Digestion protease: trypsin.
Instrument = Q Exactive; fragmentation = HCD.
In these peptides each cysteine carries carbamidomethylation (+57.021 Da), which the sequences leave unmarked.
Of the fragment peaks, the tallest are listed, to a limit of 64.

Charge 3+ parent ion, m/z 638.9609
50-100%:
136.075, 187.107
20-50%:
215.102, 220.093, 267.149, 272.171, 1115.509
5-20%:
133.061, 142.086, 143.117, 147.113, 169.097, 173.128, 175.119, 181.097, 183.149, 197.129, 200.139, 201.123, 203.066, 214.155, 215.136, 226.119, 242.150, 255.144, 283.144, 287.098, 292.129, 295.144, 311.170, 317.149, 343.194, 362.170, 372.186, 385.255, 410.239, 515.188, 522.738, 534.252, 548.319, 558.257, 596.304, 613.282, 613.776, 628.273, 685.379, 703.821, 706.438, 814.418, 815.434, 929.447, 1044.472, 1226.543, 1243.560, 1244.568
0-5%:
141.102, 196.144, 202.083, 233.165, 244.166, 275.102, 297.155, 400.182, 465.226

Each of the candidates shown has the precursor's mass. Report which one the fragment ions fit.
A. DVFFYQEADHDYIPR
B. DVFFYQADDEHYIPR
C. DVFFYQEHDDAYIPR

Candidate B.

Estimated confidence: very strong
Fragment matches: y1+ at 175.12, y2+ at 272.17, y3+ at 385.26, y4+ at 548.32, y5+ at 685.38, y5++ at 343.19, y6+ at 814.42, y7+ at 929.45, y7++ at 465.23, y8+ at 1044.47, y8++ at 522.74, y9+ at 1115.51, y9++ at 558.26, y10+ at 1243.56, y11++ at 703.82, b2+ at 215.10, b3+ at 362.17, y2-NH3+ at 255.14, y10-NH3+ at 1226.54, y10-H2O++ at 613.28, y10-NH3++ at 613.78, a2+ at 187.11, int FF-CO at 267.15, int YQ at 292.13, int FF at 295.14, imm(Y) at 136.08, y10+ isotope at 1244.57